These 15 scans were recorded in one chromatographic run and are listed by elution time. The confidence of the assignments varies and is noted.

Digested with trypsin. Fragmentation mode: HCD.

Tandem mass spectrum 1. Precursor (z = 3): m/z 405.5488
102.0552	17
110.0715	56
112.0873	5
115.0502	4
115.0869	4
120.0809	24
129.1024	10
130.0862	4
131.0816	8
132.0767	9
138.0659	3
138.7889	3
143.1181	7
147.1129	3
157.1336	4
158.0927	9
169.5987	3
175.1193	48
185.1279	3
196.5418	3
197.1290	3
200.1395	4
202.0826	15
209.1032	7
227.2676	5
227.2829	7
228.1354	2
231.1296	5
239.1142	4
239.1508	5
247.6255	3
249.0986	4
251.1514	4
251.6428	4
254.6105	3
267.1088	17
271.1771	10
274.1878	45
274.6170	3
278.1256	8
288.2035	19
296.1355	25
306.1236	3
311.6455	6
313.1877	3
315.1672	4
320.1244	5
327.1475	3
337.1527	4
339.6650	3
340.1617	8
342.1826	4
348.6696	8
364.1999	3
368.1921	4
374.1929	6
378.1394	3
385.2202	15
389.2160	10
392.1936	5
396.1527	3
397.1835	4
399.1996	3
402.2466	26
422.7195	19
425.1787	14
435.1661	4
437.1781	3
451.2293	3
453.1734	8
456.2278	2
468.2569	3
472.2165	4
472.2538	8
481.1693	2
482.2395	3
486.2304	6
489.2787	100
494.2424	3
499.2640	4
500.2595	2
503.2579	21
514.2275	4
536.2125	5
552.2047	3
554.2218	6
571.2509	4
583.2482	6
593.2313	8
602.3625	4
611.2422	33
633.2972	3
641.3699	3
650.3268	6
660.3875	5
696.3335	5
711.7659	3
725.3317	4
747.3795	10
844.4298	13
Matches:
- NQKPPFNDVR (99%)
Peak labels:
112.09,imm(R-NH3)
120.08,imm(F)
158.09,y1-NH3
175.12,y1
274.19,y2
342.18,internal-PPF
374.19,y6++
389.22,y3
422.72,y7++
451.23,b4-NH3
456.23,internal-PPFN
468.26,b4
486.23,y4-NH3
503.26,y4
571.25,internal-PPFND
633.30,y5-NH3
650.33,y5
747.38,y6
844.43,y7

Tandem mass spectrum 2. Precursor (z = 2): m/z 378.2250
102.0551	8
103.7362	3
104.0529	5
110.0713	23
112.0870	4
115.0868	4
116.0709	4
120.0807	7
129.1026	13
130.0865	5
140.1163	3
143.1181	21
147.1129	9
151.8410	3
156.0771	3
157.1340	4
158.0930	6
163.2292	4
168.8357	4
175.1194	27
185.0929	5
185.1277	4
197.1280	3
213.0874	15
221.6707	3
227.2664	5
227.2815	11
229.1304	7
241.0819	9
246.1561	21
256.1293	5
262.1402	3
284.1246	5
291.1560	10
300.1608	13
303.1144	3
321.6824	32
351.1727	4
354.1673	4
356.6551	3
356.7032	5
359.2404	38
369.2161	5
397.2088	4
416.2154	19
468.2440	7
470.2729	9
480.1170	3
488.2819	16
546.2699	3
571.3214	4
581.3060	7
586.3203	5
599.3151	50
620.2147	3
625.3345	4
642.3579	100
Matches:
- LAT(-18.01)ELAR (85%)
Peak labels:
102.06,imm(E)
112.09,imm(R-NH3)
157.13,a2
158.09,y1-NH3
175.12,y1
185.09,internal-T(-18.01)E-CO
185.13,b2
213.09,internal-T(-18.01)E
229.13,y2-NH3
246.16,y2
284.12,internal-AT(-18.01)E
321.68,y6++
359.24,y3
369.22,precursor-H2O++
397.21,b4
470.27,y4-H2O
488.28,y4
571.32,y5
625.33,y6-NH3
642.36,y6

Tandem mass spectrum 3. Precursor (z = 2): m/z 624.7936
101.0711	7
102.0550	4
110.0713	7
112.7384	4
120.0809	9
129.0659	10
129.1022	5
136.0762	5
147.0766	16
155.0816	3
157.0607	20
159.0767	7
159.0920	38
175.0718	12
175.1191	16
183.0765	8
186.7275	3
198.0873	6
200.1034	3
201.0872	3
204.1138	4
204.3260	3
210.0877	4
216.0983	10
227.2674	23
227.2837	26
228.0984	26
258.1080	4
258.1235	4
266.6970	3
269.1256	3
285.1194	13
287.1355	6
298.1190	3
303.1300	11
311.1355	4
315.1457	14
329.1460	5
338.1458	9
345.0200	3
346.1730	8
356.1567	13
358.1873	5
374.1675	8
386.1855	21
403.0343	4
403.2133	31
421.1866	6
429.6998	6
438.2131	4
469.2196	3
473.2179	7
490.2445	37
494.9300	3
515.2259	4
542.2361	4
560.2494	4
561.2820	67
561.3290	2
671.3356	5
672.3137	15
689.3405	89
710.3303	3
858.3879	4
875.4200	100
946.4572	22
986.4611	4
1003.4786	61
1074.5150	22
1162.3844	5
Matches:
- SSAGAWQASPMR (99%)
Peak labels:
101.07,imm(Q)
129.07,internal-AG
147.08,a2
157.06,b2-H2O
159.08,internal-SA
159.09,imm(W)
175.07,b2
175.12,y1
198.09,internal-SAG-H2O
200.10,internal-QA
216.10,internal-SAG
228.10,b3-H2O
258.12,internal-AW
269.13,internal-QAS-H2O
285.12,b4-H2O
287.14,internal-QAS
303.13,b4
315.15,internal-WQ
346.17,a5
356.16,b5-H2O
374.17,b5
386.19,y3-NH3
403.21,y3
429.70,y7-NH3++
438.21,y7++
473.22,y4-NH3
490.24,y4
542.24,b6-H2O
560.25,b6
561.28,y5
671.34,y6-H2O
672.31,y6-NH3
689.34,y6
858.39,y7-NH3
875.42,y7
946.46,y8
986.46,y9-NH3
1003.48,y9
1074.52,y10

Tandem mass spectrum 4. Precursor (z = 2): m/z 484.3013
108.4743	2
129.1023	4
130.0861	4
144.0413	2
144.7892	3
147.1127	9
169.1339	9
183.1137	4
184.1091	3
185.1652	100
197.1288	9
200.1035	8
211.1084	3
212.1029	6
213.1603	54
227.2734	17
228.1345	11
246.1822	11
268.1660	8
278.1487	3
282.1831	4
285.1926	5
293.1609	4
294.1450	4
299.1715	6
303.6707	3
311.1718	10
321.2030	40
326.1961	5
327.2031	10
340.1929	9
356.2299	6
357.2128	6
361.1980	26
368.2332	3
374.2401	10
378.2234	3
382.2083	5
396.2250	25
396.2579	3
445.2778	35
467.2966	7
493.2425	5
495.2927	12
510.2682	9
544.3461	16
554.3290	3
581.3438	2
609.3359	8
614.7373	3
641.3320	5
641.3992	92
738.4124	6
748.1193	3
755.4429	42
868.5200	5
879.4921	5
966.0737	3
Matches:
- VLNPVAQVK (99%)
Peak labels:
129.10,y1-H2O
130.09,y1-NH3
147.11,y1
169.13,internal-PV-CO
184.11,internal-NP-CO
185.17,a2
197.13,internal-PV
200.10,internal-AQ
212.10,internal-NP
213.16,b2
228.13,internal-LN
246.18,y2
268.17,internal-PVA
299.17,internal-VAQ
311.17,internal-NPV
321.20,y6++
327.20,b3
356.23,y3-H2O
357.21,y3-NH3
374.24,y3
378.22,y7++
382.21,internal-NPVA
396.23,internal-PVAQ
445.28,y4
495.29,internal-PVAQV
544.35,y5
641.40,y6
738.41,y7-NH3
755.44,y7
868.52,y8

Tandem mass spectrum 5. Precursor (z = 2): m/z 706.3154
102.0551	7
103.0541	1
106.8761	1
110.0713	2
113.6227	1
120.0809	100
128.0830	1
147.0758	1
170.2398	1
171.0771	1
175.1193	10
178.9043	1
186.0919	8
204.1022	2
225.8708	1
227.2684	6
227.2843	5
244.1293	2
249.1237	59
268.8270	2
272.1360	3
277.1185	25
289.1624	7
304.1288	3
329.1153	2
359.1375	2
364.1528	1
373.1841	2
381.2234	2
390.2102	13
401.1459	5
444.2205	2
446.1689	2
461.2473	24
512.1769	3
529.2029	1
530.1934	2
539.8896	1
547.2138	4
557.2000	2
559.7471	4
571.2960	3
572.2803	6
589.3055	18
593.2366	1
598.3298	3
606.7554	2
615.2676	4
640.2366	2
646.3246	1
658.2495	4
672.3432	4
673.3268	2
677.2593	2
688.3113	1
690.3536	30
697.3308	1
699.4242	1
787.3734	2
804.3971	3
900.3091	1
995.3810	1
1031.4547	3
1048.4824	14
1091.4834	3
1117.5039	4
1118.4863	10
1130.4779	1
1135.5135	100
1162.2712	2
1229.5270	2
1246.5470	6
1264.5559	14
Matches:
- FESN(-17.03)FNTQATNR (70%)
Peak labels:
102.06,imm(E)
120.08,imm(F)
175.12,y1
249.12,a2
272.14,y2-NH3
277.12,b2
289.16,y2
359.14,internal-N(-17.03)FN
364.15,b3
373.18,y3-NH3
390.21,y3
444.22,y4-NH3
446.17,internal-SN(-17.03)FN
461.25,y4
559.75,y10-NH3++
571.30,y5-H2O
572.28,y5-NH3
589.31,y5
672.34,y6-H2O
673.33,y6-NH3
690.35,y6
787.37,y7-NH3
804.40,y7
1031.45,y9-NH3
1048.48,y9
1117.50,y10-H2O
1118.49,y10-NH3
1135.51,y10
1246.55,y11-H2O
1264.56,y11

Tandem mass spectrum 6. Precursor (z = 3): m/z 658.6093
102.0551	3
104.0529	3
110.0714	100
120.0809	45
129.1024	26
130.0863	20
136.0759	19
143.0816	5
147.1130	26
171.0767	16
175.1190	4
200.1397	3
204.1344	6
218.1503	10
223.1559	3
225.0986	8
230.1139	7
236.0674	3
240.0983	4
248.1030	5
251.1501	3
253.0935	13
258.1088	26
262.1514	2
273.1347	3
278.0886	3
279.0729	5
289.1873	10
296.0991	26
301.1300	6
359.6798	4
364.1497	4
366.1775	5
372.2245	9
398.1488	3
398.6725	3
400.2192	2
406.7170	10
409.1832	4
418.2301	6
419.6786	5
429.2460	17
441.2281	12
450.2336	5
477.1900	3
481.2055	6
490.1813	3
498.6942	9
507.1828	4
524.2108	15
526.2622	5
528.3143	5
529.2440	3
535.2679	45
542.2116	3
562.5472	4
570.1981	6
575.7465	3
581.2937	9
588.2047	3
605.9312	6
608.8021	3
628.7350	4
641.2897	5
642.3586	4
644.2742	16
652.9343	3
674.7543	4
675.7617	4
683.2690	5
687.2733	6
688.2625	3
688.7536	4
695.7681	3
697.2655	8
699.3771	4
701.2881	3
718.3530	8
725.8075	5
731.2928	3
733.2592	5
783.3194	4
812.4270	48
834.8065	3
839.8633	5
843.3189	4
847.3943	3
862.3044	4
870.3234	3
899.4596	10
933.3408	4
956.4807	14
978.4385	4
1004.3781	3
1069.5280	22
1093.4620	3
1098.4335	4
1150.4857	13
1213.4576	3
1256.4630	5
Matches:
- (+43.01)-DHLDYHGDMEHYEAAK (80%)
Peak labels:
102.06,imm(E)
104.05,imm(M)
110.07,imm(H)
129.10,y1-H2O
130.09,y1-NH3
136.08,imm(Y)
143.08,internal-AA
147.11,y1
200.14,y2-H2O
218.15,y2
223.16,internal-HL-CO
251.15,internal-HL
273.13,internal-YH-CO
278.09,b2-H2O
289.19,y3
296.10,b2
301.13,internal-YH
359.68,y6++
364.15,internal-YEA
366.18,internal-HLD
398.15,internal-MEH
400.22,y4-H2O
409.18,b3
418.23,y4
481.21,y8-NH3++
498.69,b8++
524.21,b4
529.24,internal-HLDY
575.75,y10++
581.29,y5
605.93,y15+++
628.74,b10++
644.27,y11++
652.93,precursor-NH3+++
687.27,b5
688.26,b11-H2O++
697.27,b11++
718.35,y6
725.81,y12++
783.32,y13++
839.86,y14++
843.32,b13++
847.39,y7
978.44,y8
1093.46,y9
1150.49,y10
1256.46,b10

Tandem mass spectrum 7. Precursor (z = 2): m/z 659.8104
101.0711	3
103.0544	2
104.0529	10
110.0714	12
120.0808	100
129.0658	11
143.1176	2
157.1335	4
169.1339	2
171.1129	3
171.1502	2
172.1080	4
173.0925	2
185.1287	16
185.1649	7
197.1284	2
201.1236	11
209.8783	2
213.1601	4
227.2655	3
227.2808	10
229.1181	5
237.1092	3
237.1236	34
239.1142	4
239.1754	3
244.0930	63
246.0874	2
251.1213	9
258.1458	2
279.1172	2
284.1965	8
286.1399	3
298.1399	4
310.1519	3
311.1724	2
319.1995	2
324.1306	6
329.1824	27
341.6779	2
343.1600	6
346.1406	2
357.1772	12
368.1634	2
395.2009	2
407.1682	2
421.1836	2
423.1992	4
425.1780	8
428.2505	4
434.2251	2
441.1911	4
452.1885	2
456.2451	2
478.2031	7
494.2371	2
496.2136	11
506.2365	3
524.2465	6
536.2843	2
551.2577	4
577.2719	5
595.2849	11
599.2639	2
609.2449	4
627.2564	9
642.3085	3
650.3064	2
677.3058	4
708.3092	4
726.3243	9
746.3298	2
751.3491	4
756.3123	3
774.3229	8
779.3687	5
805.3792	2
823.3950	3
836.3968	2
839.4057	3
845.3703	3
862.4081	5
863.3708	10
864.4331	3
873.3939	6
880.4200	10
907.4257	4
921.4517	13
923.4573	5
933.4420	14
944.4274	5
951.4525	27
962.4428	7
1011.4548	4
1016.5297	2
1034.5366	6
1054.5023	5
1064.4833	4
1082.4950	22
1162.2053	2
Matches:
- AGDIVGEHTAMFA (99%)
Peak labels:
101.07,a2
104.05,imm(M)
110.07,imm(H)
120.08,imm(F)
129.07,b2
173.09,internal-TA
185.16,internal-IV-CO
201.12,internal-DI-CO
213.16,internal-IV
229.12,internal-DI
237.12,y2
239.11,internal-HT
244.09,b3
251.12,internal-MF-CO
279.12,internal-MF
286.14,internal-GDI
310.15,internal-HTA
324.13,internal-GEH
329.18,a4
357.18,b4
368.16,y3
423.20,internal-VGEH
425.18,internal-GEHT
428.25,a5
441.19,internal-HTAM
456.25,b5
642.31,b7
677.31,y6
779.37,b8
862.41,b9-H2O
863.37,y8
880.42,b9
923.46,a10
933.44,b10-H2O
944.43,y9-H2O
951.45,b10
962.44,y9
1054.50,a11
1064.48,b11-H2O
1082.50,b11

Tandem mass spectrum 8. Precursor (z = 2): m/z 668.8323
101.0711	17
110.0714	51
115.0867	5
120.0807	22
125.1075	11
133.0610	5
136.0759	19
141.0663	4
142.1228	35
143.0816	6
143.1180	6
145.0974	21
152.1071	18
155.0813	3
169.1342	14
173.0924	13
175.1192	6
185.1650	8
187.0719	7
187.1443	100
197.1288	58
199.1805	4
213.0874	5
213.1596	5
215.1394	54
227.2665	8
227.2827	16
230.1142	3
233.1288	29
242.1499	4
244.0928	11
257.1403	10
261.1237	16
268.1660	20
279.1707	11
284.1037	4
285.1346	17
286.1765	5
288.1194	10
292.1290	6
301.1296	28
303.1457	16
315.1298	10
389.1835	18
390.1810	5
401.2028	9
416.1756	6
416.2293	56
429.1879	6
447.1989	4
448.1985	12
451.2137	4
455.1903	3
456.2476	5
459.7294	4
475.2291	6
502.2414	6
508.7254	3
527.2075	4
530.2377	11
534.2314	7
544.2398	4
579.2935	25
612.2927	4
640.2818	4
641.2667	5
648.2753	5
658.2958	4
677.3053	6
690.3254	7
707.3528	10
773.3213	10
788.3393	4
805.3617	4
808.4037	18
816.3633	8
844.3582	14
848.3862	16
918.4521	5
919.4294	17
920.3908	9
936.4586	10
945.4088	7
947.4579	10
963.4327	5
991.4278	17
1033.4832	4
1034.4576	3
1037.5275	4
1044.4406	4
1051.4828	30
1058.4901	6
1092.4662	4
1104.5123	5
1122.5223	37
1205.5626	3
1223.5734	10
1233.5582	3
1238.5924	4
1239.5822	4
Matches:
- LTADQTQYHFL (99%)
Peak labels:
101.07,imm(Q)
110.07,imm(H)
120.08,imm(F)
136.08,imm(Y)
145.10,internal-TA-CO
155.08,internal-TA-H2O
173.09,internal-TA
187.07,internal-AD
187.14,a2
197.13,b2-H2O
215.14,b2
230.11,internal-QT
244.09,internal-DQ
257.14,internal-HF-CO
268.17,b3-H2O
279.17,y2
285.13,internal-HF
286.18,b3
288.12,internal-TAD
292.13,internal-QY
301.13,internal-YH
315.13,internal-ADQ
401.20,b4
416.18,internal-TADQ
416.23,y3
429.19,internal-QYH
448.20,internal-YHF
459.73,y7-H2O++
530.24,internal-TQYH
579.29,y4
612.29,y10++
690.33,y5-NH3
707.35,y5
808.40,y6
918.45,y7-H2O
919.43,y7-NH3
936.46,y7
1033.48,y8-H2O
1034.46,y8-NH3
1051.48,y8
1058.49,b9
1104.51,y9-H2O
1122.52,y9
1205.56,b10
1223.57,y10

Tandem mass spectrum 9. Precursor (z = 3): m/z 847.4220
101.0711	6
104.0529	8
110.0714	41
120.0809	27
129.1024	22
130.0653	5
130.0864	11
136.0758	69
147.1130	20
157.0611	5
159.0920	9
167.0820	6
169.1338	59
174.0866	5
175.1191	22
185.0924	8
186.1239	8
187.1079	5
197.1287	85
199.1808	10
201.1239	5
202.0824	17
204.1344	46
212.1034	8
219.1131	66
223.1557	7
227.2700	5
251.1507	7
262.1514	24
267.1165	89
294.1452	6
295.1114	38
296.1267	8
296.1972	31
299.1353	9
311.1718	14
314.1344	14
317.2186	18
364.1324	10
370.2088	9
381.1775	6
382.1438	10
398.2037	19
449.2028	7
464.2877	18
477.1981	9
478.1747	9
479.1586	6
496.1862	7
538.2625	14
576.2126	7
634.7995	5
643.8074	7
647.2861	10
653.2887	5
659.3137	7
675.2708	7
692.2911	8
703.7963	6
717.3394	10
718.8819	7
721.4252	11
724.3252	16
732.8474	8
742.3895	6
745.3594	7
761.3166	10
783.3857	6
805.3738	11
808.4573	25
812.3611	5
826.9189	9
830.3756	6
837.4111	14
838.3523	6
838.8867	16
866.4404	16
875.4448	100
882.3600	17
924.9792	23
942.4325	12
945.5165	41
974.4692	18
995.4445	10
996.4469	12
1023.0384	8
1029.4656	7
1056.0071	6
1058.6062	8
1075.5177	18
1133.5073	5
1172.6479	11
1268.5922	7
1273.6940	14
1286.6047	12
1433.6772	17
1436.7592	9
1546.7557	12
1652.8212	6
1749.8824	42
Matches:
- YMSNPVVPSEYTNIHSGTVFIGK (99%)
Peak labels:
104.05,imm(M)
110.07,imm(H)
120.08,imm(F)
129.10,y1-H2O
130.09,y1-NH3
136.08,imm(Y)
147.11,y1
167.08,internal-PS-H2O
169.13,internal-PV-CO
174.09,internal-SN-CO
185.09,internal-PS
186.12,y2-H2O
187.11,y2-NH3
197.13,internal-PV
201.12,internal-TV
202.08,internal-SN
204.13,y2
212.10,internal-NP
223.16,internal-IH-CO
251.15,internal-IH
267.12,a2
295.11,b2
296.13,internal-PSE-H2O
296.20,internal-PVV
299.14,internal-SNP
311.17,internal-NPV
314.13,internal-PSE
317.22,y3
364.13,b3-H2O
382.14,b3
398.20,internal-SNPV
464.29,y4
477.20,internal-PSEY
478.17,b4-H2O
479.16,b4-NH3
496.19,b4
576.21,b5-NH3
692.29,internal-PSEYTN
718.88,y13++
721.43,y7
808.46,y8
826.92,y15++
866.44,y16-H2O++
875.44,y16++
924.98,y17++
945.52,y9
1023.04,y19++
1058.61,y10
1172.65,y11
1273.69,y12
1436.76,y13
1652.82,y15
1749.88,y16

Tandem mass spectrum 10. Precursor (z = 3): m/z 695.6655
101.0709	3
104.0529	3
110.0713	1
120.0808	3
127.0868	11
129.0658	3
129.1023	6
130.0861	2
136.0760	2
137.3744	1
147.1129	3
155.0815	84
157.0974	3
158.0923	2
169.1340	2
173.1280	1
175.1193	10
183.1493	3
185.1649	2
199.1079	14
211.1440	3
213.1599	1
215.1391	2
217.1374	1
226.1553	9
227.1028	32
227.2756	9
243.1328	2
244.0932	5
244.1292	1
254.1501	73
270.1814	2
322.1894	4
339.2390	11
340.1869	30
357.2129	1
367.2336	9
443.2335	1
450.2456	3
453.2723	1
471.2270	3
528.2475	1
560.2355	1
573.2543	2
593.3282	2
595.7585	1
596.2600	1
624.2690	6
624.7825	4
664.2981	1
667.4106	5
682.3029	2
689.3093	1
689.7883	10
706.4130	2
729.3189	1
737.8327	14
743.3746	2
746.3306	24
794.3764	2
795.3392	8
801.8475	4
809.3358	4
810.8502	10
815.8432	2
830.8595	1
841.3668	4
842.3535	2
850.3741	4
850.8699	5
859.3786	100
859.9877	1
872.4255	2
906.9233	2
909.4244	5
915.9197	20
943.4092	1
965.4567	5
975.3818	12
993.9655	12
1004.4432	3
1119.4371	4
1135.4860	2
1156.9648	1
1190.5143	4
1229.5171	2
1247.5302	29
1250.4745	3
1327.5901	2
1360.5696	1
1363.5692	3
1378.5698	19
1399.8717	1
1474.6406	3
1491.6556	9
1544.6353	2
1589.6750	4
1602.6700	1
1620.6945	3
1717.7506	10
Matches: unidentified

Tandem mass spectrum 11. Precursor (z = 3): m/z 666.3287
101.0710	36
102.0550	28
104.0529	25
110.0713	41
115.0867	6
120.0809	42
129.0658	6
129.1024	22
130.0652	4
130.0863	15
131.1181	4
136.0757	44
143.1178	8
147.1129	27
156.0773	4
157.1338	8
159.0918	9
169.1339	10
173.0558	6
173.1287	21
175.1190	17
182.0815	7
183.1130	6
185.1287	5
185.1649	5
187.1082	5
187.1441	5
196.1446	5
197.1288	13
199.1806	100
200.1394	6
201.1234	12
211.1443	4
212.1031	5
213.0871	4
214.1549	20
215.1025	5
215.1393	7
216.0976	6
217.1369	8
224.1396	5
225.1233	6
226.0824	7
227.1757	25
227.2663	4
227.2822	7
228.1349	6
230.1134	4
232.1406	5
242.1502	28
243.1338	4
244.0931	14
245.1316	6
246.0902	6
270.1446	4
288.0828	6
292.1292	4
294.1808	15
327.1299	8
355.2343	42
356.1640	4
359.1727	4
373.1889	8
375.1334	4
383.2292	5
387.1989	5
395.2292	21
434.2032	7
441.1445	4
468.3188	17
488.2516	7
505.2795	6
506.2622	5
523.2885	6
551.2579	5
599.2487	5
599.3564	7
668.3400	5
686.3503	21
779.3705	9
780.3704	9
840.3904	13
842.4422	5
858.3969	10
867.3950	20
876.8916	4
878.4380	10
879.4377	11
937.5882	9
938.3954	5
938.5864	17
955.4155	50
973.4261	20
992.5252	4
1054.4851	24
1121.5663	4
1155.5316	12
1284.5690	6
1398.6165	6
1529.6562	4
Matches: no peptide assigned

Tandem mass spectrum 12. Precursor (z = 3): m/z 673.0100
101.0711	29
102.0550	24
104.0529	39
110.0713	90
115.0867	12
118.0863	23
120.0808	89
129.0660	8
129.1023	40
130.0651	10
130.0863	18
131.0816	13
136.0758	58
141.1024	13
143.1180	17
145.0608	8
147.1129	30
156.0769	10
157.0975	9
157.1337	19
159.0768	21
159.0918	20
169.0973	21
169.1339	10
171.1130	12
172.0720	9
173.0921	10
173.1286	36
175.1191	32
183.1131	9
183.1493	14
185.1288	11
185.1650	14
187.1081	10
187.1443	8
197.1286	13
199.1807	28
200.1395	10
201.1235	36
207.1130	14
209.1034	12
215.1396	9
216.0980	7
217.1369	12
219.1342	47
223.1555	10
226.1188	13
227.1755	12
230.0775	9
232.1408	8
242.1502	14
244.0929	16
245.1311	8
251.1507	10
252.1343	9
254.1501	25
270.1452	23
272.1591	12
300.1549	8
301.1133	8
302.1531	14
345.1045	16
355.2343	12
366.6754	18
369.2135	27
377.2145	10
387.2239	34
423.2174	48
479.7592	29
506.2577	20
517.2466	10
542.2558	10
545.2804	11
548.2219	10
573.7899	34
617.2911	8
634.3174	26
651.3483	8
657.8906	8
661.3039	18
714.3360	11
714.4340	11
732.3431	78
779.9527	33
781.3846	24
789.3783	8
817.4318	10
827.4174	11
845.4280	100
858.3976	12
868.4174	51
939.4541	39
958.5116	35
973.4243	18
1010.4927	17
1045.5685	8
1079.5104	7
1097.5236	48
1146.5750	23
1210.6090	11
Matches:
- GHHTDIAIIMGLAGNEPATV (99%)
Peak labels:
102.06,imm(E)
104.05,imm(M)
110.07,imm(H)
118.09,y1
201.12,y2-H2O
219.13,y2
242.15,internal-GLA
252.13,internal-PAT-H2O
270.15,internal-PAT
272.16,y3-H2O
300.15,internal-DIA
301.11,internal-GNE
302.15,internal-IMG
366.68,b7++
369.21,y4-H2O
387.22,y4
423.22,b8++
479.76,b9++
545.28,b10++
548.22,b5
573.79,b11++
661.30,b6
714.34,b7-H2O
732.34,b7
817.43,a8
827.42,b8-H2O
845.43,b8
958.51,b9
1146.58,b11

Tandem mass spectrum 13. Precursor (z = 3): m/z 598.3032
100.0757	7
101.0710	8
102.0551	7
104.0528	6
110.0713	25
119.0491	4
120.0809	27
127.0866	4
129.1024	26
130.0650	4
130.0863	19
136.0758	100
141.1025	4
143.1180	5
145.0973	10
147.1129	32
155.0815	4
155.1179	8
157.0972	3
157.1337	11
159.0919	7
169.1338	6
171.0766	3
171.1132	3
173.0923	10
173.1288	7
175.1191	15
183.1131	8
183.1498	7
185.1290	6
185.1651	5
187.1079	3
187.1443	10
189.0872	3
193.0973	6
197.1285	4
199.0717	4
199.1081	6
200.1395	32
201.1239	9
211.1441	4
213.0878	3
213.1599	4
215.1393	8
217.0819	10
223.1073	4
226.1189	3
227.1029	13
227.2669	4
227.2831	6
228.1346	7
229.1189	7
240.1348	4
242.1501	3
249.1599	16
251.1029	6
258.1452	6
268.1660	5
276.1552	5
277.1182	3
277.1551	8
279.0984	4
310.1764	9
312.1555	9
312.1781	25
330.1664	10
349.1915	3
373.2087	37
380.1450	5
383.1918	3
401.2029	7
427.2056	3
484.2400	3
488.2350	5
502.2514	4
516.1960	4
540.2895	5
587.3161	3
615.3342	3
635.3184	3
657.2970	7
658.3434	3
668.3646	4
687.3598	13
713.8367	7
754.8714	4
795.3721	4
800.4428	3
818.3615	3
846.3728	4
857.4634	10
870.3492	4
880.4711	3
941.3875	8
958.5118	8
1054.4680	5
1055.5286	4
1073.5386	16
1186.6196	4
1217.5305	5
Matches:
- NLTDYLDTGLFLDHR (99%)
Peak labels:
110.07,imm(H)
120.08,imm(F)
136.08,imm(Y)
175.12,y1
200.14,a2
228.13,b2
312.16,b3-NH3
312.18,y2
330.17,internal-LTD
380.15,internal-TDY
427.21,y3
540.29,y4
687.36,y5
800.44,y6
818.36,b7-NH3
857.46,y7
958.51,y8
1055.53,y9-H2O
1073.54,y9
1186.62,y10

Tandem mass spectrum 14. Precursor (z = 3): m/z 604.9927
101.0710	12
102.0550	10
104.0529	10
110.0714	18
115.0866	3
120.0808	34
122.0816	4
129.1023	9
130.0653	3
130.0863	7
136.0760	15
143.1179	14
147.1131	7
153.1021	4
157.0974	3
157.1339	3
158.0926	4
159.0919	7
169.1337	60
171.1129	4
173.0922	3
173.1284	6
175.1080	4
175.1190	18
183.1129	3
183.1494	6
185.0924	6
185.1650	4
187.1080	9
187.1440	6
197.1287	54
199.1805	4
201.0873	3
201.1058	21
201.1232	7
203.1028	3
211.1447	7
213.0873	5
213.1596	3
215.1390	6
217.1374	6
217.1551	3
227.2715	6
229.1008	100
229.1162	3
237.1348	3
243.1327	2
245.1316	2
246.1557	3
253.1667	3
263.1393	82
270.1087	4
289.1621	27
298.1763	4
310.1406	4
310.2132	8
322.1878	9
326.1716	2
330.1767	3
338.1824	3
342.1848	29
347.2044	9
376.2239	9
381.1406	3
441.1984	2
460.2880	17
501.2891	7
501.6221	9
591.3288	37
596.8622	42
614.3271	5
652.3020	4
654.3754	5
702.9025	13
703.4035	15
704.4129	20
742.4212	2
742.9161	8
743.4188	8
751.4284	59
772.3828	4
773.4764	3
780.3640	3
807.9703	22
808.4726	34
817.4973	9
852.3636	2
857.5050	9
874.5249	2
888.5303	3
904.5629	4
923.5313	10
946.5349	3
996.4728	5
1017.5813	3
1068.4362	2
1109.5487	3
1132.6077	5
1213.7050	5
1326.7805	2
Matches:
- GLQGPDIDAELIMLTAR (99%)
Peak labels:
101.07,imm(Q)
102.06,imm(E)
104.05,imm(M)
143.12,a2
153.10,b2-H2O
158.09,y1-NH3
171.11,b2
175.12,y1
246.16,y2
330.18,y3-NH3
338.18,b4-H2O
347.20,y3
460.29,y4
591.33,y5
704.41,y6
817.50,y7
946.53,y8
996.47,b10
1017.58,y9
1109.55,b11
1132.61,y10

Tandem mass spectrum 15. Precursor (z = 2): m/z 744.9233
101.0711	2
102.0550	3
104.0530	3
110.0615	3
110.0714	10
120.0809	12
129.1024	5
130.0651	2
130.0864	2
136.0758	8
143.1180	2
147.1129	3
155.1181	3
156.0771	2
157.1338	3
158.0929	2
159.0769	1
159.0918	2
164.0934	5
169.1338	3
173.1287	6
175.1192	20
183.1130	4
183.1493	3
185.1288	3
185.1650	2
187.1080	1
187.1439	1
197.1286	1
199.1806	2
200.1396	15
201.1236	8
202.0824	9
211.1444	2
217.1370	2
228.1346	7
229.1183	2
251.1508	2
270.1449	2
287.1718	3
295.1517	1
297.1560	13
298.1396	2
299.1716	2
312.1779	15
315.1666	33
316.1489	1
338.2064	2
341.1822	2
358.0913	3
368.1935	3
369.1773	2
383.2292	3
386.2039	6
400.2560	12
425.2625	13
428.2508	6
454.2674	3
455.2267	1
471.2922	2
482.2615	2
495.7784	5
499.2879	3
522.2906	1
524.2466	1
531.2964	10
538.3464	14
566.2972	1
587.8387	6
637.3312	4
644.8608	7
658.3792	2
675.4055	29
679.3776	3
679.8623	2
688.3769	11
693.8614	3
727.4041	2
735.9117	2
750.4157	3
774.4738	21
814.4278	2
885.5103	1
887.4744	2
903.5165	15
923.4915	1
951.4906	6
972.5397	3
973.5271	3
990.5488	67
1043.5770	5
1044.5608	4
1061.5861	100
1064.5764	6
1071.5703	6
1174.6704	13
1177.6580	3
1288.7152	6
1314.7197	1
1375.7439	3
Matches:
- LSNIASEVHLIHR (90%)
Peak labels:
102.06,imm(E)
110.07,imm(H)
157.13,internal-IA-CO
158.09,y1-NH3
159.08,internal-AS
173.13,a2
175.12,y1
183.11,b2-H2O
185.13,internal-IA
200.14,internal-NI-CO
201.12,b2
202.08,internal-SN
228.13,internal-NI
229.12,internal-EV
251.15,internal-HL
287.17,a3
295.15,y2-NH3
297.16,b3-H2O
298.14,b3-NH3
299.17,internal-NIA
312.18,y2
315.17,b3
316.15,internal-SEV
386.20,internal-SNIA
400.26,a4
425.26,y3
428.25,b4
471.29,a5
482.26,b5-NH3
495.78,y8++
499.29,b5
522.29,y9-H2O++
531.30,y9++
538.35,y4
587.84,y10++
644.86,y11++
658.38,y5-NH3
675.41,y5
679.38,y12-H2O++
679.86,y12-NH3++
688.38,y12++
735.91,precursor-H2O++
774.47,y6
814.43,b8
885.51,y7-H2O
903.52,y7
923.49,a9
951.49,b9
972.54,y8-H2O
973.53,y8-NH3
990.55,y8
1043.58,y9-H2O
1044.56,y9-NH3
1061.59,y9
1064.58,b10
1174.67,y10
1177.66,b11
1288.72,y11
1314.72,b12
1375.74,y12